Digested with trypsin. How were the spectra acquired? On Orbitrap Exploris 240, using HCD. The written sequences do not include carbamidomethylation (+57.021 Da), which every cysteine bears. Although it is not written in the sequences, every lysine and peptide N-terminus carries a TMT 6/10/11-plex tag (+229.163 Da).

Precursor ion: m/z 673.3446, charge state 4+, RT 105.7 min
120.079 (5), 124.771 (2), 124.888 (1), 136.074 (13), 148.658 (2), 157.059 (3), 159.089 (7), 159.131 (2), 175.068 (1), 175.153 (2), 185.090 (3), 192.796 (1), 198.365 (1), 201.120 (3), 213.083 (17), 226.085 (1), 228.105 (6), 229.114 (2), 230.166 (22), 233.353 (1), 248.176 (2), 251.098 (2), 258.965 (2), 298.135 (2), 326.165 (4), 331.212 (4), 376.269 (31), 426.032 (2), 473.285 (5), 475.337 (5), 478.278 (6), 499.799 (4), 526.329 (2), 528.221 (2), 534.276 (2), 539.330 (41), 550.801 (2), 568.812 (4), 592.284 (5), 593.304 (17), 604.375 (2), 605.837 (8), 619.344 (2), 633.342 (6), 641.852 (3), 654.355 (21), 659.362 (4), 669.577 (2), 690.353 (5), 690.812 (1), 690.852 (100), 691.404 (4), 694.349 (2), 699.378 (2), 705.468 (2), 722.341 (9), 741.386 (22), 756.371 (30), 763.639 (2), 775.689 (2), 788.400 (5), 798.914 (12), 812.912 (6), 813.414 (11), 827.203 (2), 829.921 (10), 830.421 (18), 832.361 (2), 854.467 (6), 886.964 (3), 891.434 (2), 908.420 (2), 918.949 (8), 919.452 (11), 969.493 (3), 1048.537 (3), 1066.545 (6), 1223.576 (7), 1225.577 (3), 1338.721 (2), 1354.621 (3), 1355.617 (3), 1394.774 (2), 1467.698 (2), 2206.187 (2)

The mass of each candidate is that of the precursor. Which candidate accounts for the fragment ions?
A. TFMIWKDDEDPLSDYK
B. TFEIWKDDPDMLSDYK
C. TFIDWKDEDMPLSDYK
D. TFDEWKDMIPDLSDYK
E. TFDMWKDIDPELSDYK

Best fit: D

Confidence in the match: 99%
Marked peaks: 120.079 imm. F; 136.074 imm. Y; 159.089 imm. W; 185.090 PD-CO internal; 201.120 LS internal; 213.083 PD internal; 229.114 DL internal; 230.166 intact tag; 326.165 IPD internal; 331.212 b1; 376.269 y1; 473.285 KD internal; 478.278 b2; 528.221 PDLSD internal; 539.330 y2; 593.304 b3; 633.342 b6^2; 654.355 y3; 659.362 WKD internal; 690.852 b7^2; 694.349 a4; 722.341 b4; 741.386 y4; 756.371 b8^2; 788.400 DEWK internal; 812.912 b9^2; 813.414 b9^2 isotope; 854.467 y5; 908.420 b5; 918.949 b11^2; 919.452 b11^2 isotope; 969.493 y6; 1048.537 y7-H2O; 1066.545 y7